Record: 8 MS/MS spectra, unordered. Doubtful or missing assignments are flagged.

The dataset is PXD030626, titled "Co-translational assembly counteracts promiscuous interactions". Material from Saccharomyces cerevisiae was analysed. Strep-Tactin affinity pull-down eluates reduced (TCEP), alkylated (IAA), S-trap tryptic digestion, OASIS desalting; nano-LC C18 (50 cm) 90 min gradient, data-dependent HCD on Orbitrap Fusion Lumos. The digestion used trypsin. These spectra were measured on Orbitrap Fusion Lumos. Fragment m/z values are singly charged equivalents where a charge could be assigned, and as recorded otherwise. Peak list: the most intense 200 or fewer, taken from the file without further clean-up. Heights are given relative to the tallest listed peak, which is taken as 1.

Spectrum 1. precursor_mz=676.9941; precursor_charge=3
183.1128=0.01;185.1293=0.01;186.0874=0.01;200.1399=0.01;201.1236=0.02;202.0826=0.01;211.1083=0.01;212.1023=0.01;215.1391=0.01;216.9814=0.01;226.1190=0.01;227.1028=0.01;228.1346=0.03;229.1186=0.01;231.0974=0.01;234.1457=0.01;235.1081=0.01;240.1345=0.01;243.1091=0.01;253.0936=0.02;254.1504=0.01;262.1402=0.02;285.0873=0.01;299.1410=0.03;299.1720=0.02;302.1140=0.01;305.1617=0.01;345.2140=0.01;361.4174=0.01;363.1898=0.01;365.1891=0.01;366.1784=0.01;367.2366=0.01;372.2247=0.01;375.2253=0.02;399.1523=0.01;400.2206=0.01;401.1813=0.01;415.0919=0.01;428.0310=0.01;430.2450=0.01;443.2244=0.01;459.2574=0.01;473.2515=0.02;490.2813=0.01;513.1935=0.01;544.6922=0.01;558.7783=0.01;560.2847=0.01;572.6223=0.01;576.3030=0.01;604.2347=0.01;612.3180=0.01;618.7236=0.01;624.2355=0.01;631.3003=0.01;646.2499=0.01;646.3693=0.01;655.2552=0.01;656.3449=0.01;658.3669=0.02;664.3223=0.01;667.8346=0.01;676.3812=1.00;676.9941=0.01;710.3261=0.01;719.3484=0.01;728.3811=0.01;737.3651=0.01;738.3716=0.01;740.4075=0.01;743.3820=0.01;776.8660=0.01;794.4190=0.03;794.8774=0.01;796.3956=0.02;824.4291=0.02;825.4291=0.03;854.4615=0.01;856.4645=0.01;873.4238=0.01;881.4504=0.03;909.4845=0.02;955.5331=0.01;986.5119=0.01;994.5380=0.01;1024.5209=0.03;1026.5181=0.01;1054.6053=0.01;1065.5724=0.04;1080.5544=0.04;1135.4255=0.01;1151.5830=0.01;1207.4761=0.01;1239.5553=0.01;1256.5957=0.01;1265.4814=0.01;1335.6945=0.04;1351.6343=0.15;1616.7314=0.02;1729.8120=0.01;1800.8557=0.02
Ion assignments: 372.2247 (y(3) +PQK), 459.2574 (y(4) +S), 794.4190 (y(7) +PTH), 881.4504 (y(8) +S), 994.5380 (y(9) +L), 1256.5957 (y(11) +DM(ox)), 664.3223 (y(12)(2+) +A), 1616.7314 (y(15) +SSD), 1729.8120 (y(16) +L), 1800.8557 (y(17) +A), 228.1346 (b(2) +LN), 299.1720 (b(3) +A), 211.1083 (b(2)-NH3), 200.1399 (a(2))
Peptide: LNALSSDADM(ox)LSPTHSPQK via the M+1 peak
ID confidence: high, 99%
PTMs: oxidation on M10 | Elemental formula: C84H138N24O32S | Matched intensity: 10% | Bonds covered: 10 of 18 | Precursor neutral mass: 2027.960 Da (M+1 peak) | Residues whose order the peaks leave open: L1-N2, S5-D7, D9-M10, P13-H15, P17-K19

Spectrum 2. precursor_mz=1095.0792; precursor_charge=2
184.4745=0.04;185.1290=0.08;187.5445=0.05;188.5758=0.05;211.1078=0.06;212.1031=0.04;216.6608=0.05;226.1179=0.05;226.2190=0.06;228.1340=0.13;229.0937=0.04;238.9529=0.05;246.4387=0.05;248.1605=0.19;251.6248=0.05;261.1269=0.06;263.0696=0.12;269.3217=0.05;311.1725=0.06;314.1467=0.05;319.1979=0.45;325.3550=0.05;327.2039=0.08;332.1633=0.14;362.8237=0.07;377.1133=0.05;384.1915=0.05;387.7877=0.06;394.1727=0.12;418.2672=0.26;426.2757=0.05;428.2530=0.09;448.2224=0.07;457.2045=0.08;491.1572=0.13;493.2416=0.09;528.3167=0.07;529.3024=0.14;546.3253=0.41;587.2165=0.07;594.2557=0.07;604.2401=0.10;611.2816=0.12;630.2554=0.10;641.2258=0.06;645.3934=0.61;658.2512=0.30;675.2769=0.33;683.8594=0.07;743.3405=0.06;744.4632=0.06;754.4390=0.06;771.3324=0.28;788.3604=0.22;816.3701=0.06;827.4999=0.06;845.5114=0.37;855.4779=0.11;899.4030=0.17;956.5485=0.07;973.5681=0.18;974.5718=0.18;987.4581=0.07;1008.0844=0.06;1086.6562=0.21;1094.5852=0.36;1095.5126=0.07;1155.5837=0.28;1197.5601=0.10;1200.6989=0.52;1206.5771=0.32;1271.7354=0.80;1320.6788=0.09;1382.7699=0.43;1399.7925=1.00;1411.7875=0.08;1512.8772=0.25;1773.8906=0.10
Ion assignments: 248.1605 (y(2) +TK), 319.1979 (y(3) +A), 418.2672 (y(4) +V), 546.3253 (y(5) +Q), 645.3934 (y(6) +V), 744.4632 (y(7) +V), 845.5114 (y(8) +T), 973.5681 (y(9) +Q), 1086.6562 (y(10) +I), 1200.6989 (y(11) +N), 1271.7354 (y(12) +A), 1399.7925 (y(13) +Q), 1512.8772 (y(14) +I), 185.1290 (b(2) +AL), 332.1633 (b(3) +M(ox)), 675.2769 (b(6) +DNN), 788.3604 (b(7) +I), 987.4581 (b(9) +QA), 528.3167 (y(5)-H2O), 529.3024 (y(5)-NH3), 827.4999 (y(8)-H2O), 956.5485 (y(9)-NH3), 1382.7699 (y(13)-NH3), 611.2816 (b(6)-CH4SO), 658.2512 (b(6)-NH3), 771.3324 (b(7)-NH3), 1197.5601 (b(11)-NH3), 228.1340 (int(NI)), 229.0937 (int(NN)), 261.1269 (int(LM(ox))), 263.0696 (int(M(ox)D)), 314.1467 (int(QAN)), 327.2039 (int(VVQ)), 377.1133 (int(M(ox)DN)), 428.2530 (int(QTVV)), 457.2045 (int(DNNI)), 491.1572 (int(M(ox)DNN)), 974.5718 (y(9) 13C)
Peptide: ALM(ox)DNNIQANIQTVVQVATK via the M+2 peak
ID confidence: high, 99%
PTMs: oxidation on M3 | Elemental formula: C92H159N27O32S | Matched intensity: 71% | Bonds covered: 15 of 19 | Precursor neutral mass: 2188.144 Da (M+2 peak) | Residues whose order the peaks leave open: A1-L2, D4-N6, T19-K20

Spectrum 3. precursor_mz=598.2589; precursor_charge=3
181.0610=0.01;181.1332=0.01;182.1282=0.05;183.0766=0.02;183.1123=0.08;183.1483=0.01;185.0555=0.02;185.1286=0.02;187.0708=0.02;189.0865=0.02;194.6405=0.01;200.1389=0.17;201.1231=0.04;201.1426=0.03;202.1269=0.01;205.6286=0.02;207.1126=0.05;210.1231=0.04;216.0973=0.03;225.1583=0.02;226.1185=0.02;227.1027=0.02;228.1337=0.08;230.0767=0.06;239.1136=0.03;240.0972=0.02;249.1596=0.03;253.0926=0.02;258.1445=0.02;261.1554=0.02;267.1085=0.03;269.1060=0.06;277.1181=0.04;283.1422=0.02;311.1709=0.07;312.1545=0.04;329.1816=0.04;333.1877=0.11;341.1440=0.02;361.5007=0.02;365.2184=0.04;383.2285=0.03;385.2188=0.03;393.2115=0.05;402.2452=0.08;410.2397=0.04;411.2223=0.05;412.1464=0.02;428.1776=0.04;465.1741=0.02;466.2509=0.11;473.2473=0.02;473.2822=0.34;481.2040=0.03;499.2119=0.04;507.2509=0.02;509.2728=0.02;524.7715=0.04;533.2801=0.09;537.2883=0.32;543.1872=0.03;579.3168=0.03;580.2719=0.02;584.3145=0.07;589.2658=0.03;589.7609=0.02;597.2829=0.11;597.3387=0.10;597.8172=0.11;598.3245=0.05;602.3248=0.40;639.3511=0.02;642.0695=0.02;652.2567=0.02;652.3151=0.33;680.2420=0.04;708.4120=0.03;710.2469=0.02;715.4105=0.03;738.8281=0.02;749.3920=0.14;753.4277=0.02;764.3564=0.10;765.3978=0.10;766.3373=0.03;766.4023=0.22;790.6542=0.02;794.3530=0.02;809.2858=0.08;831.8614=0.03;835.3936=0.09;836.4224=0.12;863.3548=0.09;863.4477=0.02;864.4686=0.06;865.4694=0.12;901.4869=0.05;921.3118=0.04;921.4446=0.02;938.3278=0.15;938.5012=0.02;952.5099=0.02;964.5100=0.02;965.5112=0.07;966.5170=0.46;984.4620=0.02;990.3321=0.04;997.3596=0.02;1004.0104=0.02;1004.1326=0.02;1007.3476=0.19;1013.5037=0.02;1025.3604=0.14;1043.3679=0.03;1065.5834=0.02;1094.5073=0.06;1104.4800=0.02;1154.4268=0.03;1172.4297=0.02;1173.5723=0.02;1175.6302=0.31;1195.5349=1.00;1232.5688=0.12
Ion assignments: 402.2452 (y(3) +NLR), 473.2822 (y(4) +A), 602.3248 (y(5) +E), 749.3920 (y(6) +F), 836.4224 (y(7) +S), 1094.5073 (y(9) +EE), 738.8281 (y(12)(2+) +NMH), 831.8614 (y(14)(2+) +GE), 187.0708 (b(2) +EG), 1043.3679 (b(9)), 385.2188 (y(3)-NH3), 584.3145 (y(5)-H2O), 412.1464 (b(4)-H2O), 543.1872 (b(5)-H2O), 680.2420 (b(6)-H2O), 809.2858 (b(7)-H2O), 938.3278 (b(8)-H2O), 1025.3604 (b(9)-H2O), 1172.4297 (b(10)-H2O)
Peptide: EGENMHEESFEANLR via the M+1 peak
ID confidence: high, 99%
PTMs: none | Elemental formula: C73H110N22O29S | Matched intensity: 21% | Bonds covered: 9 of 14 | Precursor neutral mass: 1791.755 Da (M+1 peak) | Residues whose order the peaks leave open: N4-H6, N13-R15

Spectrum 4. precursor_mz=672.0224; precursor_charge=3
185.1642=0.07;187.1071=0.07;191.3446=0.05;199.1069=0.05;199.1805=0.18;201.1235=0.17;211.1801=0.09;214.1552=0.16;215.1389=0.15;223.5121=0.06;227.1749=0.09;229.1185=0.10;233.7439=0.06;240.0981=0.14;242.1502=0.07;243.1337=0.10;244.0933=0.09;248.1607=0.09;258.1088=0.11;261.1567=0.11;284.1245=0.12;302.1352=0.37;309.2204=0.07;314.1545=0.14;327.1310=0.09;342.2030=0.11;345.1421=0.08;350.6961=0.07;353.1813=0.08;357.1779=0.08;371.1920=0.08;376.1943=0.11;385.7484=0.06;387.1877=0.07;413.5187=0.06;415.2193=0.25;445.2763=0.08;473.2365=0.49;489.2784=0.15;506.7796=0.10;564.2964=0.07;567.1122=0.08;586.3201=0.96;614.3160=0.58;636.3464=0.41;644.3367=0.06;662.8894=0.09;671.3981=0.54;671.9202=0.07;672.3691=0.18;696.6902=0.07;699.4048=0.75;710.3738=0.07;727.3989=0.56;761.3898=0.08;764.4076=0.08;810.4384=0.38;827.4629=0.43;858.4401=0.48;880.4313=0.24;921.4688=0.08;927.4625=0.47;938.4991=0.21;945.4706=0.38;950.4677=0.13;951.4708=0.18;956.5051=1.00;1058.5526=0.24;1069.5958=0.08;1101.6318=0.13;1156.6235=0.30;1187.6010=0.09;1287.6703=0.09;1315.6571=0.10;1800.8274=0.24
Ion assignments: 248.1607 (y(2) +TK), 473.2365 (y(5) +N(-nh3)GA), 586.3201 (y(6) +L), 699.4048 (y(7) +L), 827.4629 (y(8) +Q), 956.5051 (y(9) +E), 1069.5958 (y(10) +I), 1156.6235 (y(11) +S), 1287.6703 (y(12) +M), 644.3367 (y(12)(2+)), 387.1877 (b(3) +KEE), 614.3160 (b(5) +NI), 727.3989 (b(6) +L), 858.4401 (b(7) +M), 945.4706 (b(8) +S), 1058.5526 (b(9) +I), 1187.6010 (b(10) +E), 1315.6571 (b(11) +Q), 810.4384 (y(8)-NH3), 938.4991 (y(9)-H2O), 710.3738 (b(6)-NH3), 927.4625 (b(8)-H2O), 199.1805 (int(IL-CO)), 201.1235 (int(SI)), 214.1552 (int(QL-CO)), 215.1389 (int(IE-CO)), 227.1749 (int(IL)), 240.0981 (int(EQ-H2O)), 242.1502 (int(QL)), 243.1337 (int(IE)), 244.0933 (int(EN)), 258.1088 (int(EQ)), 327.1310 (int(N(-nh3)GAT)), 353.1813 (int(IEQ-H2O)), 357.1779 (int(ENI)), 371.1920 (int(IEQ))
Peptide: KEENILMSIEQLLN(-nh3)GATK
ID confidence: medium, 70%
Precursor neutral mass: 2013.045 Da

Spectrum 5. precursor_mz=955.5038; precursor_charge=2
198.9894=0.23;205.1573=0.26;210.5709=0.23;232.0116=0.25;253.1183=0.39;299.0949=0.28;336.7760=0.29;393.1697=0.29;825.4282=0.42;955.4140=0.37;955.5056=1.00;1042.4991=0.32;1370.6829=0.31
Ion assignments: no ion series assigned
Peptide: no peptide assigned
Precursor neutral mass: 1908.993 Da

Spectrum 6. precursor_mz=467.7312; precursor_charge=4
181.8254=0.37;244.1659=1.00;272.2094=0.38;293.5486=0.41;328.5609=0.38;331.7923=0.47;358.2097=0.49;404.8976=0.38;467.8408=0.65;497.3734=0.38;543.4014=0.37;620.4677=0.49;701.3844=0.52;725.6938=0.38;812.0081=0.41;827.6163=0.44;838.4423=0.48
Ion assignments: 244.1659 (y(2) +PK), 701.3844 (y(7)), 838.4423 (y(8) +H), 358.2097 (b(3) +KQT)
Peptide: KQTPTEEESHSATPTPK
ID confidence: fairly high, 85%
PTMs: none | Elemental formula: C78H126N22O31 | Matched intensity: 31% | Bonds covered: 4 of 16 | Precursor neutral mass: 1866.896 Da | Residues whose order the peaks leave open: K1-T3, P4-S9, S11-T15, P16-K17

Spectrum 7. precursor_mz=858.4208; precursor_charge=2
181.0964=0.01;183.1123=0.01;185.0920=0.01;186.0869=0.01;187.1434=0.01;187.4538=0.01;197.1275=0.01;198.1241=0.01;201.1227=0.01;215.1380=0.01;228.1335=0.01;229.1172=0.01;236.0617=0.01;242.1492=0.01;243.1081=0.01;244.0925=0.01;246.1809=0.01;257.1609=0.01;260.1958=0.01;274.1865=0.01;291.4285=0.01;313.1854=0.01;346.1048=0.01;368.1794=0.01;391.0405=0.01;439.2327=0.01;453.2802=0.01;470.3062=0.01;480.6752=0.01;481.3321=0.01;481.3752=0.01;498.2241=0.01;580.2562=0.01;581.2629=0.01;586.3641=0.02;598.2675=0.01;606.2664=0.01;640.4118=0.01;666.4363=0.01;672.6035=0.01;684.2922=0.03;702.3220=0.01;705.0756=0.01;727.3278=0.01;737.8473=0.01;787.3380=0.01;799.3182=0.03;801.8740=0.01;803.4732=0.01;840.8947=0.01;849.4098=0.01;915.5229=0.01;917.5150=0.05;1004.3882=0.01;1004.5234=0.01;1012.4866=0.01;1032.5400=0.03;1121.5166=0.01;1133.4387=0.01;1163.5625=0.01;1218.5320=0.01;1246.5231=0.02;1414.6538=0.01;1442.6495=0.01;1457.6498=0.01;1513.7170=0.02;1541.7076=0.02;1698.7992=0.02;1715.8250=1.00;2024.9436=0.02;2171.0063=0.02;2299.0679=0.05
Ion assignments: 274.1865 (y(2) +VR), 470.3062 (y(4) +PV), 640.4118 (y(6) +GL), 803.4732 (y(7) +Y), 917.5150 (y(8) +N), 1032.5400 (y(9) +D), 702.3220 (y(12)(2+) +YAD(na)), 737.8473 (y(13)(2+) +A), 801.8740 (y(14)(2+) +Q), 242.1492 (b(2) +IQ), 313.1854 (b(3) +A), 684.2922 (b(6) +YAD(na)), 799.3182 (b(7) +D), 1133.4387 (b(10) +NYG), 1246.5231 (b(11) +L), 1442.6495 (b(13) +PV), 1541.7076 (b(14) +V), 257.1609 (y(2)-NH3), 453.2802 (y(4)-NH3), 1457.6498 (y(13)-NH3), 1218.5320 (a(11)), 1414.6538 (a(13)), 1513.7170 (a(14)), 849.4098 (precursor-H2O(2+)), 1715.8250 (precursor)
Peptide: IQAYADDNYGLPVVR with a sodium ion in place of a proton (+21.982 Da) (unlocalised)
ID confidence: low, 40%
Precursor neutral mass: 1714.827 Da

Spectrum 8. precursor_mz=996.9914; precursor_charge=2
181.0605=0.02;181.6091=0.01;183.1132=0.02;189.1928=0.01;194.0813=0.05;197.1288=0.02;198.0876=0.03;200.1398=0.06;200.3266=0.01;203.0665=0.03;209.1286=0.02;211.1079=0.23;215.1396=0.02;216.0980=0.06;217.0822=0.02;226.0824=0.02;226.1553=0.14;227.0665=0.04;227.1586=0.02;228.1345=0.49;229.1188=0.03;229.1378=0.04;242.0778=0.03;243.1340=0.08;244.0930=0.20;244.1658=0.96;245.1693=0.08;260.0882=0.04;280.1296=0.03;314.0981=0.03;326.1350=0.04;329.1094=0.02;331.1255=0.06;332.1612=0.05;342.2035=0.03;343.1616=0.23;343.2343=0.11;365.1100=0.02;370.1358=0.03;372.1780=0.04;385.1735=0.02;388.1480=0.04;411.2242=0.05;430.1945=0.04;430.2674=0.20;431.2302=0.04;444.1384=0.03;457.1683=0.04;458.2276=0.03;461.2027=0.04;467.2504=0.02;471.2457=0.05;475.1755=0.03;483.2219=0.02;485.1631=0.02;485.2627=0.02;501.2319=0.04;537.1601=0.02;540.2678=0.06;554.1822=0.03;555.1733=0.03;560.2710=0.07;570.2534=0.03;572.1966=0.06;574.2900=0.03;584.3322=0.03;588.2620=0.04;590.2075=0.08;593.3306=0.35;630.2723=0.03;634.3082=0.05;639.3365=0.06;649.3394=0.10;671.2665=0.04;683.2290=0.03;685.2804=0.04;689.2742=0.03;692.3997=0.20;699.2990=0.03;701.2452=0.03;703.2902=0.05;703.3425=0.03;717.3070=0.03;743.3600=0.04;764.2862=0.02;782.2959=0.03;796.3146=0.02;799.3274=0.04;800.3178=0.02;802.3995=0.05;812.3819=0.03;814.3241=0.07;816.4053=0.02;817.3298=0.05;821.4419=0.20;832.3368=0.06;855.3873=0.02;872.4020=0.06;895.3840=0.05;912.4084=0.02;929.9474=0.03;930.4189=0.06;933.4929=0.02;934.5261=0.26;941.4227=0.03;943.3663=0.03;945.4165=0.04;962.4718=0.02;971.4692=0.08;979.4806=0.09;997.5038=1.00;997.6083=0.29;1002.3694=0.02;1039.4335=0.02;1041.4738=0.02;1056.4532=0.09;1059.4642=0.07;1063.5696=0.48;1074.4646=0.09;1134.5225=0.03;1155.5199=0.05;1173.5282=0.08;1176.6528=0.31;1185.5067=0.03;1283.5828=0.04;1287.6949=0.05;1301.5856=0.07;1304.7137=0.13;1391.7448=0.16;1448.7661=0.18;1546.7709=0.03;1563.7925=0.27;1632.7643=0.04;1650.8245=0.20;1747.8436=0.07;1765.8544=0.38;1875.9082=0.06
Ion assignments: 244.1658 (y(2) +PK), 343.2343 (y(3) +V), 430.2674 (y(4) +S), 593.3306 (y(5) +Y), 692.3997 (y(6) +V), 821.4419 (y(7) +E), 934.5261 (y(8) +L), 1063.5696 (y(9) +E), 1176.6528 (y(10) +I), 1304.7137 (y(11) +Q), 1391.7448 (y(12) +S), 1448.7661 (y(13) +G), 1563.7925 (y(14) +N(deam)), 1650.8245 (y(15) +S), 1765.8544 (y(16) +D), 228.1345 (b(2) +VQ), 343.1616 (b(3) +D), 430.1945 (b(4) +S), 689.2742 (b(7) +N(deam)GS), 817.3298 (b(8) +Q), 930.4189 (b(9) +I), 1059.4642 (b(10) +E), 1301.5856 (b(12) +LE), 226.1553 (y(2)-H2O), 1287.6949 (y(11)-NH3), 1546.7709 (y(14)-NH3), 1747.8436 (y(16)-H2O), 1875.9082 (y(17)-H2O), 211.1079 (b(2)-NH3), 326.1350 (b(3)-NH3), 671.2665 (b(7)-H2O), 799.3274 (b(8)-H2O), 912.4084 (b(9)-H2O), 1155.5199 (b(11)-NH3), 1283.5828 (b(12)-H2O), 200.1398 (a(2)), 197.1288 (int(VP)), 198.0876 (int(SQ-H2O)), 203.0665 (int(DS)), 215.1396 (int(IE-CO)), 216.0980 (int(SQ)), 229.1188 (int(EV)), 242.0778 (int(SN(deam)G-H2O)), 243.1340 (int(IE)), 244.0930 (int(QD)), 260.0882 (int(SN(deam)G)), 331.1255 (int(QDS)), 342.2035 (int(LEV)), 372.1780 (int(ELE)), 388.1480 (int(N(deam)GSQ)), 458.2276 (int(SQIE)), 471.2457 (int(ELEV)), 485.2627 (int(IELE)), 227.1586 (y(2)-H2O 13C), 229.1378 (b(2) 13C), 245.1693 (y(2) 13C)
Peptide: VQDSN(deam)GSQIELEVYSVPK
ID confidence: high, 99%
PTMs: deamidation on N5 | Elemental formula: C86H137N21O33 | Matched intensity: 63% | Bonds covered: 15 of 17 | Precursor neutral mass: 1991.968 Da | Residues whose order the peaks leave open: V1-Q2, P17-K18